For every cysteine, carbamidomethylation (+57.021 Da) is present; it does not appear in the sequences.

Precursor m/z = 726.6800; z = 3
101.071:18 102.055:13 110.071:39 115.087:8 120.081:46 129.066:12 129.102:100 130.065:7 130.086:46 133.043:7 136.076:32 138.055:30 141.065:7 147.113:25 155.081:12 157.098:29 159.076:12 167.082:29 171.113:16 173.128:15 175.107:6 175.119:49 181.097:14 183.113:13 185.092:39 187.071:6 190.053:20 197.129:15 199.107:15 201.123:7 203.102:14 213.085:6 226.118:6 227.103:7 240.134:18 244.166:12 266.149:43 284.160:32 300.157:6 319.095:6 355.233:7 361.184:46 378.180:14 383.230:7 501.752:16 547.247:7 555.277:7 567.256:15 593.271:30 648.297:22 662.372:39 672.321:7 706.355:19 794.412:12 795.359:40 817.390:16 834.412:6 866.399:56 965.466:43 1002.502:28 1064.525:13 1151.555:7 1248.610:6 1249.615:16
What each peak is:
y8+: 866.399
y1+: 175.119
y3+: 361.184
Imm-F: 120.081
internal-PSV-H2O: 266.149
y9+: 965.466
y7+: 795.359
internal-PSV: 284.160
y6+: 648.297
y3++: 181.097
y10+: 1064.525
a1+: 102.055
y11+: 1151.555
y5+: 547.247
internal-PSVV: 383.230
y12+: 1248.610
internal-TTP: 300.157
Rank 1: ENAEGARTTPSVVAFTADGER
Probability: 90%
Formula: C90H144N28O35
Mass error: -7.7 ppm
From protein: Stress-70 protein, mitochondrial (HSPA9, P38646)
Position in protein: 79-99
Protein's organism: Homo sapiens
Measured neutral mass: 2177.018 Da

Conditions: Sample species: Homo sapiens. Sample conditions: material: primary fibroblasts; treatment: interleukin 1-beta; extract: cytoplasmic fraction; method: Q Exactive, data-dependent, label-free. Fragmentation mode: HCD.